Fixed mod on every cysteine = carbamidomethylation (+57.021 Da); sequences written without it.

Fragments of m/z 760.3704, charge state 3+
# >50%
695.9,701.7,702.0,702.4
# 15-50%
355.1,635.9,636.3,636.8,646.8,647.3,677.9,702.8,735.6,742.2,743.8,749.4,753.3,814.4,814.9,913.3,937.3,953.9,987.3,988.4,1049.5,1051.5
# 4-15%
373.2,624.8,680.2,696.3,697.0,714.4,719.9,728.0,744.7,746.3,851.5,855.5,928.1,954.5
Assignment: DPSCGQEAAAPSGPQLQVLEPK [60%] or none of these [40%]
Labelled peaks: 355.1 y3-H2O, 373.2 y3, 646.8 y12++, 746.3 a7, 753.3 y15++, 953.9 b19++, 954.5 y8, 987.3 b10, 988.4 b10 isotope, 1051.5 y9

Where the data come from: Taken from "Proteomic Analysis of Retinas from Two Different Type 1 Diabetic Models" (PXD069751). The sample was prepared from Mus musculus. Conditions of this sample: material: retina. Proteolytic enzyme: trypsin. Instrument: Orbitrap Eclipse, CID. The fragment scans are low resolution (about ±0.5 m/z).